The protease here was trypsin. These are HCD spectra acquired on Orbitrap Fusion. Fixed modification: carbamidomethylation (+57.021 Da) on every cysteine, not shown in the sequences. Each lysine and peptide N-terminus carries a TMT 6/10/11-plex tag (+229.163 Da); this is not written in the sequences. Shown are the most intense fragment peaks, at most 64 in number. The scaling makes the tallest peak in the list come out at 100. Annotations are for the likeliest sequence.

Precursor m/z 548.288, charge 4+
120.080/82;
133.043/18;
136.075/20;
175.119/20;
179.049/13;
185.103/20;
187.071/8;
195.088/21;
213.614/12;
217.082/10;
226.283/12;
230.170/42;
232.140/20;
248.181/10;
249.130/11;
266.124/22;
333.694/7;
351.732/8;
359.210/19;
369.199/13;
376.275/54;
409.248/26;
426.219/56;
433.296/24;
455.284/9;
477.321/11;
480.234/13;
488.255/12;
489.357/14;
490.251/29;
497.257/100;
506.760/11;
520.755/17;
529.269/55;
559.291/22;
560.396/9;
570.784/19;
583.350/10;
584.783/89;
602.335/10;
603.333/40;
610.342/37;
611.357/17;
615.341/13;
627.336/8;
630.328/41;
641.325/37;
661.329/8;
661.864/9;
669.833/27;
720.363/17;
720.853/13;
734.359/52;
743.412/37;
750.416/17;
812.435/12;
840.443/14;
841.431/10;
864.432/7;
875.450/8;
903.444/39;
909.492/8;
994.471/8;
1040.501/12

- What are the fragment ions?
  {"497.257": "y5", "584.783": "b8 2+", "426.219": "y4", "734.359": "b11 2+", "230.170": "cleaved tag", "630.328": "b4", "903.444": "b6", "743.412": "b5", "641.325": "b9 2+", "610.342": "y6", "669.833": "b10 2+", "266.124": "internal HQ", "559.291": "b3", "195.088": "internal GH", "232.140": "y2", "175.119": "y1", "185.103": "y3 2+", "359.210": "b1", "133.043": "C(cam) immonium", "520.755": "b7 2+", "369.199": "y3", "480.234": "y5-NH3", "488.255": "b2", "213.614": "y4 2+", "1040.501": "b7", "249.130": "y5 2+", "602.335": "a4", "909.492": "y9", "187.071": "internal GE", "875.450": "a6", "661.329": "b10-NH3 2+"}

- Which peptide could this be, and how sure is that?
  EEAALCHQLGELLAGHGR (confidence 0.99)

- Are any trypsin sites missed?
  No site was missed.

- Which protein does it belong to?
  Tonsoku-like protein (TONSL, Q96HA7), residues 25 to 42.